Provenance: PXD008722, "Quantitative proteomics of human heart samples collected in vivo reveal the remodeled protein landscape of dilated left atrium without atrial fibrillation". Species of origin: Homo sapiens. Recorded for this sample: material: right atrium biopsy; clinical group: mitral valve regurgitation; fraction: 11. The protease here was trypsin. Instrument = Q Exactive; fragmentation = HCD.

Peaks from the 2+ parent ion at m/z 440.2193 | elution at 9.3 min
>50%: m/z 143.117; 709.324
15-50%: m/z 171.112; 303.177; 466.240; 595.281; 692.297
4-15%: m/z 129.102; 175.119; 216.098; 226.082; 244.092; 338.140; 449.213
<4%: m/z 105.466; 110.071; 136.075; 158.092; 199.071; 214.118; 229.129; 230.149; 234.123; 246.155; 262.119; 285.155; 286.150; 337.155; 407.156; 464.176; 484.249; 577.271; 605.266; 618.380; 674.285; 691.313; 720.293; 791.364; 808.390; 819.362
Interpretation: AVNEYGAR 99%
Modified residues: none
Calculated monoisotopic mass: 878.4246 Da
Bond coverage: 7 of 7
Observed mass: 878.424 Da
Order not fixed by the main ion series: none
Peaks accounted for: 136.075 (imm. Y) | 143.117 (a2) | 158.092 (y1-NH3) | 171.112 (b2) | 175.119 (y1) | 214.118 (int. VN) | 216.098 (int. NE-CO) | 226.082 (int. NE-H2O) | 229.129 (y2-NH3) | 244.092 (int. NE) | 246.155 (y2) | 285.155 (b3) | 286.150 (y3-NH3) | 303.177 (y3) | 407.156 (int. NEY) | 449.213 (y4-NH3) | 464.176 (int. NEYG) | 466.240 (y4) | 595.281 (y5) | 691.313 (y6-H2O) | 692.297 (y6-NH3) | 709.324 (y6) | 791.364 (y7-NH3) | 808.390 (y7)